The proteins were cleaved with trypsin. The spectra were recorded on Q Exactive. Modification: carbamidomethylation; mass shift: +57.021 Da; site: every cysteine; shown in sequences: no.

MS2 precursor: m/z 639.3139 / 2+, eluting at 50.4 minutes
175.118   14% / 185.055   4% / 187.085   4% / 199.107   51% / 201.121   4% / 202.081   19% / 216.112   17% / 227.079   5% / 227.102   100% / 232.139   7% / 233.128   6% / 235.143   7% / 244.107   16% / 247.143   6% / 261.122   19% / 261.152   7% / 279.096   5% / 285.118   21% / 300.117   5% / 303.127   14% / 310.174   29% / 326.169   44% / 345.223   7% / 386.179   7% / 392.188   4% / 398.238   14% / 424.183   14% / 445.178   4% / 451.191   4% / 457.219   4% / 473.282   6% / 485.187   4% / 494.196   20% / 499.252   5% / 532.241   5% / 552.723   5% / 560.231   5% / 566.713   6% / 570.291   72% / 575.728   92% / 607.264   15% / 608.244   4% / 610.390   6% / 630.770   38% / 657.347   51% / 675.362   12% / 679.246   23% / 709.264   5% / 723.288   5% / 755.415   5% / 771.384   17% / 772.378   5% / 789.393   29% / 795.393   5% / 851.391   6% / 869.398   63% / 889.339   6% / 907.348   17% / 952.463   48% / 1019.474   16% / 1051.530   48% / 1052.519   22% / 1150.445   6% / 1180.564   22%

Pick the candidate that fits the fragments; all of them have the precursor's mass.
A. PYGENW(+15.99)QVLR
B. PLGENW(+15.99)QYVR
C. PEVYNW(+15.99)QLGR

Option C, PEVYNW(+15.99)QLGR.

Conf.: 90%
Annotation: 175.118 is y(1); 232.139 is y(2); 345.223 is y(3); 473.282 is y(4); 675.362 is y(5); 789.393 is y(6); 952.463 is y(7); 1051.530 is y(8); 1180.564 is y(9); 227.102 is b(2); 326.169 is b(3); 772.378 is y(6)-NH3; 199.107 is a(2); 445.178 is int(NW(+15.99)Q); 608.244 is int(YNW(+15.99)Q)